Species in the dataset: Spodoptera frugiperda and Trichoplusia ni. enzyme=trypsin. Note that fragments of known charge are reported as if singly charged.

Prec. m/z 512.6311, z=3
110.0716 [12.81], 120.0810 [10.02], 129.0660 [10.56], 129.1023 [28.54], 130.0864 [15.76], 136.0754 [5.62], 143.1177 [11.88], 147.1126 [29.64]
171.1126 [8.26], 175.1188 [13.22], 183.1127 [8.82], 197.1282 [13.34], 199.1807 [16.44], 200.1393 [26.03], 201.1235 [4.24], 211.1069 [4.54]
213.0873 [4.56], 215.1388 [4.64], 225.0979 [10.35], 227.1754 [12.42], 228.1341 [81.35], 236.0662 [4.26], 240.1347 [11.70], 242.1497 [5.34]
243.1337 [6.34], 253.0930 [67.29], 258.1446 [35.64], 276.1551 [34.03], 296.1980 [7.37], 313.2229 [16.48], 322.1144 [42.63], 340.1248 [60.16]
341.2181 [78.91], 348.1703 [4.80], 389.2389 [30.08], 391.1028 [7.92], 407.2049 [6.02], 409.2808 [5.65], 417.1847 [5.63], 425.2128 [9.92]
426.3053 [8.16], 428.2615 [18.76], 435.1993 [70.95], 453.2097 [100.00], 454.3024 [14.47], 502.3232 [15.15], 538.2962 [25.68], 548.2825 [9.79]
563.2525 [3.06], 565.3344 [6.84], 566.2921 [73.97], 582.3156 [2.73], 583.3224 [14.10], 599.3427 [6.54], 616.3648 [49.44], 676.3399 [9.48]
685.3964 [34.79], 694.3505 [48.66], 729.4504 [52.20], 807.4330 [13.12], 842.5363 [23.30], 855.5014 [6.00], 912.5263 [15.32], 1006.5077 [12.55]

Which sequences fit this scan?
DHSLIQILNLIEK (prob. 99%)

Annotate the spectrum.
b(4) 453.2097
int. LN 228.1341
int. ILN 341.2181
b(5) 566.2921
b(4)-H2O 435.1993
b(2) 253.0930
b(3) 340.1248
y(6) 729.4504
y(5) 616.3648
b(6) 694.3505
b(3)-H2O 322.1144
y(2)-H2O 258.1446
y(2) 276.1551
y(3) 389.2389
y(1) 147.1126
y(1)-H2O 129.1023
int. LN-CO 200.1393
a(5) 538.2962
y(7) 842.5363
int. LI-CO 199.1807
y(1)-NH3 130.0864
y(4) 502.3232
int. ILNL 454.3024
b(7) 807.4330
immonium H 110.0716
int. LI 227.1754
a(2) 225.0979
a(4) 425.2128
b(5)-H2O 548.2825
b(6)-H2O 676.3399
int. SL-H2O 183.1127
y(5)-NH3 599.3427
int. IE 243.1337
int. IQ 242.1497
int. IE-CO 215.1388
int. SL 201.1235

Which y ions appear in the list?
y1, y2, y3, y4, y5, y6 and y7.

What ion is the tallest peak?
m/z 453.2097 = b(4); the first 4 residues (DHSL), charge 1+.

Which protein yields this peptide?
SFRICE_003790 (SFRICE_003790, A0A2H1VIS5, Spodoptera frugiperda), residues 2445 to 2457; number of other genes with the same peptide: 1.